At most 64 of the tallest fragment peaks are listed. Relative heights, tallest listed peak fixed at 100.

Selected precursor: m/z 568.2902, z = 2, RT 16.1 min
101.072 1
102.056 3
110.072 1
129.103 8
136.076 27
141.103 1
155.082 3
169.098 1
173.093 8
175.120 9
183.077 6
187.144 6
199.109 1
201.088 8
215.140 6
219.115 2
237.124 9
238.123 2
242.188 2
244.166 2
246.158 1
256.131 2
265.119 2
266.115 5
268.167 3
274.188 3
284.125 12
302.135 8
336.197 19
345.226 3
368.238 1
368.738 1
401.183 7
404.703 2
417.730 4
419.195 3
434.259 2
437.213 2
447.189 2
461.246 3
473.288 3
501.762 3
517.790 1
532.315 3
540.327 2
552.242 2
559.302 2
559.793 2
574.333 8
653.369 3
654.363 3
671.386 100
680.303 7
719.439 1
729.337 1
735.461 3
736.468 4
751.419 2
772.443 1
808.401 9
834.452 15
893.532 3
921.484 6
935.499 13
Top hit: EATYPTQGLR (0.90)
PTMs: none | Elemental formula: C49H78N14O17 | Error: -1.0 ppm | Share of listed intensity explained: 68% | Cleavages seen: 7 of 9 | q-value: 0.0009 | Protein match: DUF7744 domain-containing protein (SAMN02745219_00714, A0A1M6CPV5) | Location: 55-64 | Stretches of unproven order: E1-A2, G8-L9
What each peak is:
m/z 101.072: immonium Q
m/z 102.056: a1
m/z 136.076: immonium Y
m/z 173.093: a2
m/z 175.120: y1
m/z 183.077: b2-H2O
m/z 199.109: int PT
m/z 201.088: b2
m/z 237.124: int TY-CO
m/z 265.119: int TY
m/z 284.125: b3-H2O
m/z 302.135: b3
m/z 336.197: y6²⁺
m/z 345.226: y3
m/z 417.730: y7²⁺
m/z 447.189: b4-H2O
m/z 473.288: y4
m/z 574.333: y5
m/z 653.369: y6-H2O
m/z 654.363: y6-NH3
m/z 671.386: y6
m/z 834.452: y7
m/z 935.499: y8
Looks chimeric with: TLIKQDFDR (2+, m/z 568.31): b2 215.140, y3 437.213, y4 552.242, y5 680.303, y6 808.401, y7 921.484

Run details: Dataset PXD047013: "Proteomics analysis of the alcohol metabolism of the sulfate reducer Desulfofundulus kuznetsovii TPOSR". The sample analysed here came from Desulfofundulus sp. TPOSR. Experimental condition: strain: TPOSR (DSM 110707); genome: GCF_011393055.1; material: cells; treatment: lactate (20 mM) as electron donor; time: mid-exponential phase. Protease used: trypsin. MS/MS on Orbitrap Exploris 480, fragmentation by HCD.